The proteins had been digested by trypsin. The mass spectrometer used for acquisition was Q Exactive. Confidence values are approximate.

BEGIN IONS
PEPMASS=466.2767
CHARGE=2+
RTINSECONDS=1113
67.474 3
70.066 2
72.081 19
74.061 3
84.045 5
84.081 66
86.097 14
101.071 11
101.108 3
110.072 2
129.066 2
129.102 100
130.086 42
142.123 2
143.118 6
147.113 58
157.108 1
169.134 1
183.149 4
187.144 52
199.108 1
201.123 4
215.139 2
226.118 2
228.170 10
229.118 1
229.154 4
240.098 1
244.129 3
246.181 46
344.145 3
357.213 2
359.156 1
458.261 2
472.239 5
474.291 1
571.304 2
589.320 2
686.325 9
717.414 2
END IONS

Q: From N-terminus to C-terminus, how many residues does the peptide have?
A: Number of residues: 8.

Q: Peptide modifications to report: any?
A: No.

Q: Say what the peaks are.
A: 147.113: y1, 246.181: y2, 474.291: y4, 589.320: y5, 717.414: y6, 215.139: b2, 458.261: b4, 129.102: y1-H2O, 130.086: y1-NH3, 228.170: y2-H2O, 229.154: y2-NH3, 571.304: y5-H2O, 74.061: a1, 187.144: a2, 201.123: int DI-CO, 229.118: int DI, 244.129: int KD, 344.145: int DID, 357.213: int LKD, 472.239: int KDID, 72.081: Imm-V, 84.081: Imm-K-NH3, 86.097: Imm-L/I, 101.108: Imm-K

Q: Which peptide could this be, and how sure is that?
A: TLKDIDVK
Certainty: high, 99%

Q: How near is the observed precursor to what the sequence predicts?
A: Error in ppm: +0.3 (calculated m/z 466.2766).

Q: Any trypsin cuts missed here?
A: Missed cleavages: 1; C-terminal to K3.

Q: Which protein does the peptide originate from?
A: Phosphoglycerate kinase (pgk, A0A0B6ALM1), residues 5 to 12.

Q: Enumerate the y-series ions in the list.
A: y1, y2, y4, y5 and y6.